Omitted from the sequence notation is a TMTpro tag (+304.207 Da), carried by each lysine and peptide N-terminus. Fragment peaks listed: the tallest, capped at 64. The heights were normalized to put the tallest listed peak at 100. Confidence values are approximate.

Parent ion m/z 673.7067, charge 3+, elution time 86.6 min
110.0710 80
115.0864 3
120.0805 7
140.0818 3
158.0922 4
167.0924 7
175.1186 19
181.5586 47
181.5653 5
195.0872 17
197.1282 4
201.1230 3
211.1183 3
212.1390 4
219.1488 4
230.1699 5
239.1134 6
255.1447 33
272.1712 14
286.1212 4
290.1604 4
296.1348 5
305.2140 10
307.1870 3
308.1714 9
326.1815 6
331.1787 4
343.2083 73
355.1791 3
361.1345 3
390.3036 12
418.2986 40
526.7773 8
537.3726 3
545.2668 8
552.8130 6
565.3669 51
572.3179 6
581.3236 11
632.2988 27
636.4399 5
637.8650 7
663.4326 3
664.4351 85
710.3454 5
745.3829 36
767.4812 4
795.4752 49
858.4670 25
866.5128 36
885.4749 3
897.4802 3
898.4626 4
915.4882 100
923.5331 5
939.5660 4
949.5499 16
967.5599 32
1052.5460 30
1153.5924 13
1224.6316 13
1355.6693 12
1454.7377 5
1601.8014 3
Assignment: IFVMATHGLLSSDAPR
Match confidence: 99%
Chemical formula: C84[13C]7H148N22[15N]2O25S; Calculated monoisotopic mass: 2018.0944 Da; Matched intensity: 90%; Cleavages seen: 14 of 15; Source protein: Phosphoribosyl pyrophosphate synthase-associated protein 2 (PRPSAP2, O60256); Residues: 293-308; Protein's organism: Homo sapiens; Measured neutral mass: 2018.098 Da; Order not fixed by the main ion series: S12-D13
Peak assignments:
ion	m/z
y1	175.1186
y2	272.1712
y3	343.2083
y5	545.2668
y6	632.2988
y7	745.3829
y8	858.4670
y9	915.4882
y10	1052.5460
y10++	526.7773
y11	1153.5924
y12	1224.6316
y13	1355.6693
y14	1454.7377
y15	1601.8014
b1	418.2986
b2	565.3669
b3	664.4351
b4	795.4752
b5	866.5128
b6	967.5599
b7++	552.8130
b8++	581.3236
b9++	637.8650
y1-NH3	158.0922
y2-NH3	255.1447
y3-NH3	326.1815
y9-H2O	897.4802
y9-NH3	898.4626
b6-H2O	949.5499
b8-H2O++	572.3179
a1	390.3036
a2	537.3726
a3	636.4399
a4	767.4812
a6	939.5660
int(HG-CO)	167.0924
int(HG)	195.0872
int(LS)	201.1230
int(TH-CO)	211.1183
int(TH)	239.1134
int(THG)	296.1348
int(HGL)	308.1714
int(SSDA)	361.1345
imm(H)	110.0710
imm(F)	120.0805
tag ion	305.2140

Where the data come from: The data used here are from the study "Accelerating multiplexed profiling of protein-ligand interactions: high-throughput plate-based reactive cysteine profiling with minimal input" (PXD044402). In terms of species, the sample is from Homo sapiens. Proteins were cut into peptides with trypsin. Acquired on Orbitrap Eclipse with HCD.